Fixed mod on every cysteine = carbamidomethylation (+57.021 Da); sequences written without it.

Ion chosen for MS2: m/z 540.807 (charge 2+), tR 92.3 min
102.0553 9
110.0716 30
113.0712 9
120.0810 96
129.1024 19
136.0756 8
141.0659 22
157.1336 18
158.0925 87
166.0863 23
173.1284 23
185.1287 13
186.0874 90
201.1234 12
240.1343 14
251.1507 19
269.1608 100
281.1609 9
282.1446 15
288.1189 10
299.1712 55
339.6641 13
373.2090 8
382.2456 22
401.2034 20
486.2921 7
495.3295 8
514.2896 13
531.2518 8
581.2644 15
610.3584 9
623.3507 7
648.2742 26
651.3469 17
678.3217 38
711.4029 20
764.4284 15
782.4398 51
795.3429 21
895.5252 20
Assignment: NAIATDIIHL
Confidence: secure
Other candidates: none close
Modified residues: none | Monoisotopic mass: 1079.5975 Da | Source protein: ATP-binding cassette sub-family F member 3 (ABCF3, Q9NUQ8) | Residues: 388-397 | Order not fixed by the main ion series: N1-A2, H9-L10
Identified fragments: 110.0716 is immonium H; 157.1336 is int. AI-CO; 158.0925 is a(2); 185.1287 is int. AI; 186.0874 is b(2); 251.1507 is y(2)-H2O; 269.1608 is y(2); 281.1609 is b(3)-H2O; 282.1446 is b(3)-NH3; 288.1189 is int. ATD; 299.1712 is b(3); 382.2456 is y(3); 401.2034 is int. IATD; 495.3295 is y(4); 610.3584 is y(5); 711.4029 is y(6); 764.4284 is y(7)-H2O; 782.4398 is y(7); 895.5252 is y(8)

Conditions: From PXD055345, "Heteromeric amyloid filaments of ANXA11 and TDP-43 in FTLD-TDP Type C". Sample source (organism): Homo sapiens. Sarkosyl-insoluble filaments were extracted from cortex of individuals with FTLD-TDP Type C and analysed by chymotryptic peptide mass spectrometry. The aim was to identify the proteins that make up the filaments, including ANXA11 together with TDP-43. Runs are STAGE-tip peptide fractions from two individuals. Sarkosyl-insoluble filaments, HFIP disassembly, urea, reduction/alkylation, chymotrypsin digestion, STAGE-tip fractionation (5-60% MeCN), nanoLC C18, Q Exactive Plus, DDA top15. Sample conditions: material: prefrontal cortex, sarkosyl-insoluble filament extract; clinical group: FTLD-TDP type C; extract: sarkosyl-insoluble, chymotrypsin digest; fraction: 3. The peptides come from proteins digested with chymotrypsin. Fragment spectra were generated by HCD and measured on Q Exactive Plus.